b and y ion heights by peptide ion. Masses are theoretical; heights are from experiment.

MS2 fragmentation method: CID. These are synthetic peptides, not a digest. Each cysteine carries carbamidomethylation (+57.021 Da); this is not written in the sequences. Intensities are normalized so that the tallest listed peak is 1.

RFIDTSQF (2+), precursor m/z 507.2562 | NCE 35
<peak mz="360.687" i="1.00"/> (b6 2+)
<peak mz="848.426" i="0.83"/> (b7)
<peak mz="166.086" i="0.27"/> (y1)
<peak mz="633.336" i="0.25"/> (b5)
<peak mz="720.367" i="0.23"/> (b6)
<peak mz="424.717" i="0.19"/> (b7 2+)
<peak mz="417.261" i="0.13"/> (b3)
<peak mz="294.145" i="0.10"/> (y2)
<peak mz="532.288" i="0.10"/> (b4)
<peak mz="381.177" i="0.08"/> (y3)
<peak mz="597.251" i="0.08"/> (y5)
<peak mz="482.225" i="0.06"/> (y4)

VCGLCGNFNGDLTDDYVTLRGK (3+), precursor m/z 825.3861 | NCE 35
<peak mz="1108.026" i="1.00"/> (y20 2+)
<peak mz="1022.973" i="0.65"/> (y18 2+)
<peak mz="942.958" i="0.35"/> (y17 2+)
<peak mz="1079.440" i="0.12"/> (b10)
<peak mz="761.307" i="0.11"/> (b7)
<peak mz="857.426" i="0.10"/> (y15 2+)
<peak mz="783.892" i="0.07"/> (y14 2+)
<peak mz="640.846" i="0.05"/> (y11 2+)
<peak mz="914.447" i="0.05"/> (y16 2+)
<peak mz="317.128" i="0.04"/> (b3)
<peak mz="574.367" i="0.04"/> (y5)
<peak mz="726.870" i="0.04"/> (y13 2+)
<peak mz="260.106" i="0.03"/> (b2)
<peak mz="430.212" i="0.03"/> (b4)
<peak mz="590.242" i="0.03"/> (b5)
<peak mz="673.436" i="0.03"/> (y6)
<peak mz="698.359" i="0.03"/> (y12 2+)
<peak mz="836.499" i="0.03"/> (y7)
<peak mz="908.375" i="0.03"/> (b8)
<peak mz="951.526" i="0.03"/> (y8)
<peak mz="1188.041" i="0.03"/> (y21 2+)
<peak mz="418.753" i="0.02"/> (y7 2+)
<peak mz="476.267" i="0.02"/> (y8 2+)
<peak mz="584.304" i="0.02"/> (y10 2+)
<peak mz="1066.553" i="0.02"/> (y9)
<peak mz="1164.523" i="0.02"/> (b21 2+)
<peak mz="1167.600" i="0.02"/> (y10)
<peak mz="1194.467" i="0.02"/> (b11)
<peak mz="1280.684" i="0.02"/> (y11)
<peak mz="533.780" i="0.01"/> (y9 2+)
<peak mz="647.264" i="0.01"/> (b6)
<peak mz="1638.652" i="0.01"/> (b15)

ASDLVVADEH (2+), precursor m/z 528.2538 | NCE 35
<peak mz="570.252" i="1.00"/> (y5)
<peak mz="486.256" i="0.65"/> (b5)
<peak mz="669.320" i="0.50"/> (y6)
<peak mz="471.183" i="0.46"/> (y4)
<peak mz="585.324" i="0.33"/> (b6)
<peak mz="400.146" i="0.22"/> (y3)
<peak mz="387.187" i="0.21"/> (b4)
<peak mz="656.361" i="0.19"/> (b7)
<peak mz="897.431" i="0.10"/> (y8)
<peak mz="274.103" i="0.09"/> (b3)
<peak mz="782.404" i="0.06"/> (y7)
<peak mz="771.388" i="0.04"/> (b8)
<peak mz="285.119" i="0.03"/> (y2)
<peak mz="449.219" i="0.02"/> (y8 2+)
<peak mz="900.431" i="0.02"/> (b9)
<peak mz="492.735" i="0.01"/> (y9 2+)

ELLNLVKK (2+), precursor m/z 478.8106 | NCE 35
<peak mz="470.261" i="1.00"/> (b4)
<peak mz="714.487" i="0.05"/> (y6)
<peak mz="414.289" i="0.03"/> (y7 2+)
<peak mz="601.403" i="0.03"/> (y5)
<peak mz="357.747" i="0.02"/> (y6 2+)
<peak mz="147.113" i="0.01"/> (y1)
<peak mz="243.134" i="0.01"/> (b2)
<peak mz="275.208" i="0.01"/> (y2)
<peak mz="374.276" i="0.01"/> (y3)
<peak mz="487.360" i="0.01"/> (y4)

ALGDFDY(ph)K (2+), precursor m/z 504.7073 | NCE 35
<peak mz="824.286" i="1.00"/> (y6)
<peak mz="390.142" i="0.21"/> (y2)
<peak mz="185.128" i="0.18"/> (b2)
<peak mz="652.238" i="0.15"/> (y4)
<peak mz="619.272" i="0.14"/> (b6)
<peak mz="469.189" i="0.09"/> (y7 2+)
<peak mz="357.177" i="0.08"/> (b4)
<peak mz="767.265" i="0.07"/> (y5)
<peak mz="242.150" i="0.03"/> (b3)
<peak mz="412.647" i="0.03"/> (y6 2+)
<peak mz="862.302" i="0.01"/> (b7)

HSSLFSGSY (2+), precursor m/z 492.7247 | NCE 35
<peak mz="803.368" i="1.00"/> (b8)
<peak mz="182.081" i="0.59"/> (y1)
<peak mz="716.336" i="0.24"/> (b7)
<peak mz="269.113" i="0.20"/> (y2)
<peak mz="572.283" i="0.20"/> (b5)
<peak mz="659.315" i="0.20"/> (b6)
<peak mz="402.188" i="0.16"/> (b8 2+)
<peak mz="413.167" i="0.14"/> (y4)
<peak mz="326.135" i="0.10"/> (y3)
<peak mz="425.214" i="0.02"/> (b4)
<peak mz="560.235" i="0.02"/> (y5)

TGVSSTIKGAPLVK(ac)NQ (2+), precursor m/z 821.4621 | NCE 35
<peak mz="902.494" i="1.00"/> (b10)
<peak mz="740.430" i="0.88"/> (y6)
<peak mz="1211.699" i="0.60"/> (b13)
<peak mz="1381.805" i="0.31"/> (b14)
<peak mz="431.225" i="0.25"/> (y3)
<peak mz="748.428" i="0.22"/> (b15 2+)
<peak mz="1112.631" i="0.20"/> (b12)
<peak mz="868.489" i="0.13"/> (y8)
<peak mz="996.584" i="0.13"/> (y9)
<peak mz="691.406" i="0.10"/> (b14 2+)
<peak mz="774.436" i="0.09"/> (b8)
<peak mz="530.293" i="0.07"/> (y4)
<peak mz="646.341" i="0.07"/> (b7)
<peak mz="261.119" i="0.06"/> (y2)
<peak mz="1109.668" i="0.05"/> (y10)
<peak mz="692.893" i="0.04"/> (y13 2+)
<peak mz="432.209" i="0.03"/> (b5)
<peak mz="811.467" i="0.03"/> (y7)
<peak mz="1210.715" i="0.03"/> (y11)
<peak mz="1495.848" i="0.03"/> (b15)
<peak mz="742.428" i="0.02"/> (y14 2+)
<peak mz="831.457" i="0.02"/> (b9)
<peak mz="1297.747" i="0.02"/> (y12)
<peak mz="345.177" i="0.01"/> (b4)
<peak mz="643.377" i="0.01"/> (y5)
<peak mz="999.547" i="0.01"/> (b11)
<peak mz="1384.779" i="0.01"/> (y13)

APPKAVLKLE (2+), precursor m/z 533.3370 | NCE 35
<peak mz="497.818" i="1.00"/> (y9 2+)
<peak mz="897.577" i="0.96"/> (y8)
<peak mz="459.810" i="0.57"/> (b9 2+)
<peak mz="449.292" i="0.47"/> (y8 2+)
<peak mz="805.529" i="0.34"/> (b8)
<peak mz="677.434" i="0.33"/> (b7)
<peak mz="672.429" i="0.27"/> (y6)
<peak mz="261.145" i="0.22"/> (y2)
<peak mz="800.524" i="0.15"/> (y7)
<peak mz="389.239" i="0.14"/> (y3)
<peak mz="502.324" i="0.13"/> (y4)
<peak mz="601.392" i="0.13"/> (y5)
<peak mz="564.350" i="0.12"/> (b6)
<peak mz="169.097" i="0.10"/> (b2)
<peak mz="394.245" i="0.07"/> (b4)
<peak mz="465.282" i="0.07"/> (b5)
<peak mz="403.268" i="0.04"/> (b8 2+)
<peak mz="918.614" i="0.04"/> (b9)
<peak mz="266.150" i="0.03"/> (b3)
<peak mz="400.766" i="0.03"/> (y7 2+)

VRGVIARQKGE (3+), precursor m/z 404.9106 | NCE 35
<peak mz="504.825" i="1.00"/> (b9 2+)
<peak mz="533.336" i="0.59"/> (b10 2+)
<peak mz="440.777" i="0.23"/> (b8 2+)
<peak mz="376.748" i="0.20"/> (b7 2+)
<peak mz="525.351" i="0.20"/> (b5)
<peak mz="479.277" i="0.18"/> (y9 2+)
<peak mz="412.267" i="0.17"/> (b4)
<peak mz="205.082" i="0.15"/> (y2)
<peak mz="148.060" i="0.11"/> (y1)
<peak mz="557.328" i="0.11"/> (y10 2+)
<peak mz="688.374" i="0.06"/> (y6)
<peak mz="298.698" i="0.05"/> (b6 2+)
<peak mz="309.172" i="0.05"/> (y5 2+)
<peak mz="344.690" i="0.05"/> (y6 2+)
<peak mz="461.235" i="0.05"/> (y4)
<peak mz="256.177" i="0.04"/> (b2)
<peak mz="313.198" i="0.03"/> (b3)
<peak mz="450.767" i="0.03"/> (y8 2+)
<peak mz="596.388" i="0.03"/> (b6)
<peak mz="617.337" i="0.03"/> (y5)
<peak mz="128.592" i="0.02"/> (b2 2+)
<peak mz="333.177" i="0.02"/> (y3)